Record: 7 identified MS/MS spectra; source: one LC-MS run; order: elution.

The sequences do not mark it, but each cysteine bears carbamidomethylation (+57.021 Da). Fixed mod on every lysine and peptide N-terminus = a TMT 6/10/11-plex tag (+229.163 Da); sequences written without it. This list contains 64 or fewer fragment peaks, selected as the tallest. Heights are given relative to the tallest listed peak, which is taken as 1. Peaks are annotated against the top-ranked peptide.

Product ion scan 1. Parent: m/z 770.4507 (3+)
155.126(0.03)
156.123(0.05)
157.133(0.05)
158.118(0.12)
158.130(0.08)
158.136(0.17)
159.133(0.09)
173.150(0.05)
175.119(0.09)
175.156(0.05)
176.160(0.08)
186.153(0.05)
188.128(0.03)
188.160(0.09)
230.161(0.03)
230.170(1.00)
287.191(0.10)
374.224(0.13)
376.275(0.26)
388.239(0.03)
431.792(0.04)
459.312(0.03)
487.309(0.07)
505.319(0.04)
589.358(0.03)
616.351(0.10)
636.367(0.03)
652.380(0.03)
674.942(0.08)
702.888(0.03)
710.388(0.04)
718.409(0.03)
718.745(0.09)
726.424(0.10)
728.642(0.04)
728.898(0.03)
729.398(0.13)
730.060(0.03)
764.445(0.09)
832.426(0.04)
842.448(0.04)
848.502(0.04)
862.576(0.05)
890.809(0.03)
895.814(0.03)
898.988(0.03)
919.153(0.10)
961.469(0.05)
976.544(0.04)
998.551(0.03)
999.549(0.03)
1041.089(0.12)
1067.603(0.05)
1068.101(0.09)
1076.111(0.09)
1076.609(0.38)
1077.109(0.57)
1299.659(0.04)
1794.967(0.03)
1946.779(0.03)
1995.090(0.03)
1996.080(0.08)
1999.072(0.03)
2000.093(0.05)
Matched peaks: 376.275 (y1 +K) | 505.319 (y2 +E) | 862.576 (y3 +K) | 431.792 (y3^2) | 674.942 (y5^2 +KE) | 287.191 (b1 +G) | 374.224 (b2 +S) | 487.309 (b3 +I) | 616.351 (b4 +E) | 832.426 (b6 +SE) | 961.469 (b7 +E) | 459.312 (a3) | 764.445 (p-H2O^3) | 230.170 (whole tag)
Matches:
  GSIESEEKEKEK - 99%

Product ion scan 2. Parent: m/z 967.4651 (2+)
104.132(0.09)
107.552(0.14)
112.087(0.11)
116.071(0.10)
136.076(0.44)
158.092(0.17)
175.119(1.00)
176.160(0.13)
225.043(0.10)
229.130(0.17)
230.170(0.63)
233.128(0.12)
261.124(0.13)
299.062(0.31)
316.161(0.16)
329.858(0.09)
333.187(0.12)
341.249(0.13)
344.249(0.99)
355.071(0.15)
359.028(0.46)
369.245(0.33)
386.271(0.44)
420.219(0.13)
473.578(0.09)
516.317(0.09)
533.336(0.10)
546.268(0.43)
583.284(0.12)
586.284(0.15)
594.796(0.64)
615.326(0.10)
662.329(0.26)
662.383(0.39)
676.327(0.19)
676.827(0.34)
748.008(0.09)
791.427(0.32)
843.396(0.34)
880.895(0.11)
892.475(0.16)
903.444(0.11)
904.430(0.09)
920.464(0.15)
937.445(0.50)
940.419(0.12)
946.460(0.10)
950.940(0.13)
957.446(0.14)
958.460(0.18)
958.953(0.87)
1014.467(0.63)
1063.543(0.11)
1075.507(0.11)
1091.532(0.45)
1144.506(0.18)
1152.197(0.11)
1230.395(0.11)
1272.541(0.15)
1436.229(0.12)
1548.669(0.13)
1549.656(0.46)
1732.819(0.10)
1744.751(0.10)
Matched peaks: 175.119 (y1 +R) | 333.187 (y3 +SA) | 420.219 (y4 +S) | 583.284 (y5 +Y) | 843.396 (y7 +PY) | 957.446 (y8 +N) | 1014.467 (y9 +G) | 1272.541 (y11 +EE) | 1548.669 (y13 +FE) | 386.271 (b1 +R) | 533.336 (b2 +F) | 662.383 (b3 +E) | 791.427 (b4 +E) | 920.464 (b5 +E) | 1091.532 (b7 +GN) | 546.268 (b7^2) | 594.796 (b8^2 +P) | 676.327 (b9^2 +Y) | 158.092 (y1-NH3) | 229.130 (y2-NH3) | 316.161 (y3-NH3) | 940.419 (y8-NH3) | 516.317 (b2-NH3) | 903.444 (b5-NH3) | 586.284 (b8-NH3^2) | 892.475 (a5) | 1063.543 (a7) | 958.460 (p-H2O^2) | 958.953 (p-NH3^2) | 233.128 (int PY-CO) | 261.124 (int PY) | 112.087 (imm. R-NH3) | 136.076 (imm. Y) | 230.170 (whole tag)
Matches:
  RFEEEGNPYYSSAR - 99%

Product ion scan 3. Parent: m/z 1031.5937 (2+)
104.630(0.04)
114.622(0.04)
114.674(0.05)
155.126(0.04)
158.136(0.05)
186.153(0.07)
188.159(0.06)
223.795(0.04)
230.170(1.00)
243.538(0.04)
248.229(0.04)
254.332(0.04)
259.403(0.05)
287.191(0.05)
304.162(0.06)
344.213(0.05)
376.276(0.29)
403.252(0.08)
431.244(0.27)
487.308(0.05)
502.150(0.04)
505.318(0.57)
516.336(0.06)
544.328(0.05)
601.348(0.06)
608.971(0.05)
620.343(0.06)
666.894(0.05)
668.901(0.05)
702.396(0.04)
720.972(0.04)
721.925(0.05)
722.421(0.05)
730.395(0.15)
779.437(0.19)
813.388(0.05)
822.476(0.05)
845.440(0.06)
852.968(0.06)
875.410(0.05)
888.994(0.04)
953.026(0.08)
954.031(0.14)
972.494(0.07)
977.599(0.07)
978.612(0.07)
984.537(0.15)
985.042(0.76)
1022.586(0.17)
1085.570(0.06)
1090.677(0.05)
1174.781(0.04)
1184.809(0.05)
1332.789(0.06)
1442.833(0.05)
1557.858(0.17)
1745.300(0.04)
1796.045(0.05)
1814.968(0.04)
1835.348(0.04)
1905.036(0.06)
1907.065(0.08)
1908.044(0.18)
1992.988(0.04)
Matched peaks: 376.276 (y1 +K) | 505.318 (y2 +E) | 620.343 (y3 +D) | 977.599 (y4 +K) | 1090.677 (y5 +I) | 1332.789 (y7 +NQ) | 666.894 (y7^2) | 287.191 (b1 +G) | 344.213 (b2 +G) | 431.244 (b3 +S) | 544.328 (b4 +L) | 601.348 (b5 +G) | 730.395 (b6 +E) | 972.494 (b8 +NQ) | 1085.570 (b9 +I) | 1442.833 (b10 +K) | 721.925 (b10^2) | 1557.858 (b11 +D) | 779.437 (b11^2) | 487.308 (y2-H2O) | 722.421 (y8-H2O^2) | 403.252 (a3) | 516.336 (a4) | 702.396 (a6) | 1022.586 (p-H2O^2) | 230.170 (whole tag)
Matches:
  GGSLGENQIKDEK - 99%

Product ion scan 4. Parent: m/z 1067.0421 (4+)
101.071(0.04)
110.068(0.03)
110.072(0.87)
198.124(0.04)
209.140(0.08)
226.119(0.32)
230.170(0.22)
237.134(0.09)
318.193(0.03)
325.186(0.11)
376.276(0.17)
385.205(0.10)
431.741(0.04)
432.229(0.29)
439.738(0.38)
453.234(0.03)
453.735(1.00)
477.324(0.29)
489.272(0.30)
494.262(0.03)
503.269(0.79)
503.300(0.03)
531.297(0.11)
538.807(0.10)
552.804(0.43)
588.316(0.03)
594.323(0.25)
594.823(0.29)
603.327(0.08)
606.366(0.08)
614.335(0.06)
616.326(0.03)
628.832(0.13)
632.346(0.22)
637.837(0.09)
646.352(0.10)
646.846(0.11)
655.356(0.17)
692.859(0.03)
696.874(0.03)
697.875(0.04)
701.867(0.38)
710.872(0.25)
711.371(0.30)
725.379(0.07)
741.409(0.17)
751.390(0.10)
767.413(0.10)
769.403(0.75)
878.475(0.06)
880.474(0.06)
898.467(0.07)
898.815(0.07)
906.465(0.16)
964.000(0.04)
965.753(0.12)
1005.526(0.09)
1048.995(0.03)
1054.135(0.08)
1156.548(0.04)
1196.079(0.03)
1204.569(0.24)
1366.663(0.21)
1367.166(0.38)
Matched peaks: 376.276 (y1 +K) | 477.324 (y2 +T) | 606.366 (y3 +E) | 898.467 (y5 +EY) | 1156.548 (y7 +EE) | 1204.569 (y20^2) | 1366.663 (y23^2 +PQV) | 432.229 (b2 +SD) | 531.297 (b3 +V) | 632.346 (b4 +T) | 769.403 (b5 +H) | 385.205 (b5^2) | 906.465 (b6 +H) | 453.735 (b6^2) | 1005.526 (b7 +V) | 503.269 (b7^2) | 552.804 (b8^2 +V) | 603.327 (b9^2 +T) | 646.846 (b10^2 +S) | 710.872 (b11^2 +Q) | 767.413 (b12^2 +L) | 614.335 (b4-H2O) | 751.390 (b5-H2O) | 494.262 (b7-H2O^2) | 594.323 (b9-H2O^2) | 637.837 (b10-H2O^2) | 701.867 (b11-H2O^2) | 503.300 (a3) | 741.409 (a5) | 198.124 (int PQ-CO) | 209.140 (int HV-CO) | 226.119 (int PQ) | 237.134 (int HV) | 325.186 (int PQV) | 101.071 (imm. Q) | 110.072 (imm. H) | 230.170 (whole tag) | 594.823 (b9-H2O^2 isotope) | 711.371 (b11^2 isotope) | 1367.166 (y23^2 isotope)
Matches:
  SDVTHHVVTSQLPQVPSGAGSRPVGEQEEEEYETK - 99%

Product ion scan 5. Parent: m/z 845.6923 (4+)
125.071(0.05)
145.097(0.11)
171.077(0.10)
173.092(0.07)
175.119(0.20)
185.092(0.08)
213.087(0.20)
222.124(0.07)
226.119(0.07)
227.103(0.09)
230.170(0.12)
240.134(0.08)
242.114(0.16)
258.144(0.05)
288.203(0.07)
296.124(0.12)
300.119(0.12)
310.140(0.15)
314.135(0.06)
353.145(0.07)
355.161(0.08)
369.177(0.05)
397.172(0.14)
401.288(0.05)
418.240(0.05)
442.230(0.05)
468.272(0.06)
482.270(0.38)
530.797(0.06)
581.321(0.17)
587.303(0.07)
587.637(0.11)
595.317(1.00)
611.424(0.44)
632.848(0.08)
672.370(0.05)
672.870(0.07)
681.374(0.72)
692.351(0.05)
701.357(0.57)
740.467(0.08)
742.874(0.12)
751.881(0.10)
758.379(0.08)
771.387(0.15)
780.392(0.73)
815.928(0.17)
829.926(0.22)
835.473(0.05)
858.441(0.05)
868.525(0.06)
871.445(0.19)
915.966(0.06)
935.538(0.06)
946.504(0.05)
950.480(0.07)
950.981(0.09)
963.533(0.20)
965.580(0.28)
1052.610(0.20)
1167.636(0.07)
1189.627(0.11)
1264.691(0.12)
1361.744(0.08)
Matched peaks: 175.119 (y1 +R) | 288.203 (y2 +L) | 401.288 (y3 +L) | 611.424 (y5 +PL) | 740.467 (y6 +E) | 868.525 (y7 +Q) | 965.580 (y8 +P) | 1052.610 (y9 +S) | 1167.636 (y10 +D) | 1264.691 (y11 +P) | 632.848 (y11^2) | 1361.744 (y12 +P) | 681.374 (y12^2) | 835.473 (b6) | 418.240 (b6^2) | 963.533 (b7 +Q) | 482.270 (b7^2) | 530.797 (b8^2 +P) | 1189.627 (b9 +E) | 595.317 (b9^2) | 701.357 (b11^2 +PD) | 751.881 (b12^2 +T) | 780.392 (b13^2 +G) | 829.926 (b14^2 +V) | 587.303 (b15^3 +T) | 915.966 (b16^2 +A) | 672.370 (y12-H2O^2) | 946.504 (b7-NH3) | 692.351 (b11-H2O^2) | 742.874 (b12-H2O^2) | 771.387 (b13-H2O^2) | 871.445 (b15-H2O^2) | 950.480 (b17-H2O^2) | 935.538 (a7) | 145.097 (int TA-CO) | 173.092 (int TA) | 185.092 (int PS) | 213.087 (int PD) | 226.119 (int QP) | 227.103 (int PE) | 240.134 (int TGV-H2O) | 242.114 (int GPS) | 258.144 (int TGV) | 296.124 (int PDT-H2O) | 300.119 (int PDS) | 310.140 (int PPD) | 314.135 (int PDT) | 355.161 (int QPE) | 397.172 (int PPDS) | 230.170 (whole tag) | 587.637 (b15^3 isotope) | 672.870 (y12-H2O^2 isotope) | 950.981 (b17-H2O^2 isotope)
Matches:
  HRGPSAQPEPDTGVTASTPPDSPQEPLLLR - 99%

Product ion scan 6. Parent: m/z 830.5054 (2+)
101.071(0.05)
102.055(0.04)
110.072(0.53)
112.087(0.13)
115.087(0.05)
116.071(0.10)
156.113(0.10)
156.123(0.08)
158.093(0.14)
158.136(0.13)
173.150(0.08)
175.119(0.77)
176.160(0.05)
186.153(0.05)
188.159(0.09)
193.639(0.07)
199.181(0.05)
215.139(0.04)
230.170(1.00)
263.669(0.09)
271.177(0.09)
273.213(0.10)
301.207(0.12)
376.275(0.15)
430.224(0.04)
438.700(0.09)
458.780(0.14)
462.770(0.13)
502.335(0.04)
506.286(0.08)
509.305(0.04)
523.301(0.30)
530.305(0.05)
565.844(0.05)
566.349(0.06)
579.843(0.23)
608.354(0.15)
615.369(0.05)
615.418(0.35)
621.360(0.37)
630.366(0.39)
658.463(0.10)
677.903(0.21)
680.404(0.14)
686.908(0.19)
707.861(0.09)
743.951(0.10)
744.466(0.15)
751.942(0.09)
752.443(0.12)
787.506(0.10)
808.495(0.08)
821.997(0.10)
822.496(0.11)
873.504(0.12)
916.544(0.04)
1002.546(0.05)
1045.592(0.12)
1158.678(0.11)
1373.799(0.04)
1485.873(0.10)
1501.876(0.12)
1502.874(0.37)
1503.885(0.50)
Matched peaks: 175.119 (y1 +R) | 502.335 (y4 +TLL) | 615.418 (y5 +L) | 744.466 (y6 +E) | 873.504 (y7 +E) | 1002.546 (y8 +E) | 680.404 (y9^2 +K) | 301.207 (b1 +A) | 658.463 (b2 +K) | 787.506 (b3 +E) | 916.544 (b4 +E) | 1045.592 (b5 +E) | 523.301 (b5^2) | 1158.678 (b6 +L) | 579.843 (b6^2) | 630.366 (b7^2 +T) | 686.908 (b8^2 +L) | 158.093 (y1-NH3) | 271.177 (y2-NH3) | 621.360 (b7-H2O^2) | 677.903 (b8-H2O^2) | 273.213 (a1) | 821.997 (p-NH3^2) | 215.139 (int LT) | 102.055 (imm. E) | 112.087 (imm. R-NH3) | 230.170 (whole tag) | 822.496 (p-NH3^2 isotope)
Matches:
  AKEEELTLLR - 99%

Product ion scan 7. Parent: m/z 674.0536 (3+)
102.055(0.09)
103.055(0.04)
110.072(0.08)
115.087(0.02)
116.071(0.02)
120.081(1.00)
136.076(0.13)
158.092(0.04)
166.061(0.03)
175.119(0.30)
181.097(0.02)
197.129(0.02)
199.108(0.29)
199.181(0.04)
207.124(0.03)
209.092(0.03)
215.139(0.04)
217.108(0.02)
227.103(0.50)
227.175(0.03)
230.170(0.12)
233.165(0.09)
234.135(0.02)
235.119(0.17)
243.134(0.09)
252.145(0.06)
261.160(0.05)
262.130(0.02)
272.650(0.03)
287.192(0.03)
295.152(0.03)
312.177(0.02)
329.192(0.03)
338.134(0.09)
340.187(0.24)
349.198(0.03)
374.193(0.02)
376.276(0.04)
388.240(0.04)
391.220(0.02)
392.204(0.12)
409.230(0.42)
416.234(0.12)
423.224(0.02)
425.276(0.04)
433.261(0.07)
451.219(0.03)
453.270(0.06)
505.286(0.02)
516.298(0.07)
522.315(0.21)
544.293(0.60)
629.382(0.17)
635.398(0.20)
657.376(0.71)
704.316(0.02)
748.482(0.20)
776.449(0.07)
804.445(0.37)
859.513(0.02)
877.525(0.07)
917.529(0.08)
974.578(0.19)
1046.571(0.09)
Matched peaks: 175.119 (y1 +R) | 312.177 (y2 +H) | 409.230 (y3 +P) | 522.315 (y4 +I) | 635.398 (y5 +I) | 748.482 (y6 +L) | 877.525 (y7 +E) | 974.578 (y8 +P) | 287.192 (b1 +G) | 416.234 (b2 +E) | 544.293 (b3 +Q) | 657.376 (b4 +L) | 804.445 (b5 +F) | 917.529 (b6 +L) | 1046.571 (b7 +E) | 158.092 (y1-NH3) | 295.152 (y2-NH3) | 391.220 (y3-H2O) | 392.204 (y3-NH3) | 505.286 (y4-NH3) | 859.513 (y7-H2O) | 388.240 (a2) | 516.298 (a3) | 629.382 (a4) | 776.449 (a5) | 199.108 (int EP-CO) | 199.181 (int LI-CO) | 207.124 (int PH-CO) | 209.092 (int EP-H2O) | 215.139 (int LE-CO) | 227.103 (int EP) | 227.175 (int LI) | 233.165 (int LF-CO) | 235.119 (int PH) | 243.134 (int LE) | 261.160 (int LF) | 340.187 (int LEP) | 453.270 (int PELI) | 102.055 (imm. E) | 110.072 (imm. H) | 120.081 (imm. F) | 230.170 (whole tag)
Matches:
  GEQLFLEPELIIPHR - 99%

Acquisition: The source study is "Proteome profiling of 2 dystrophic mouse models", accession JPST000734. The material is from Mus musculus. Sample conditions: strain: C57BL/6 background; material: tibialis anterior muscle; health: mixed: healthy and Duchenne muscular dystrophy models; multiplexed genotypes: wild type, mdx, mdx52 (3 mice each); fraction: IEF fraction 68. Proteolysis: trypsin. Acquired on Q Exactive with HCD.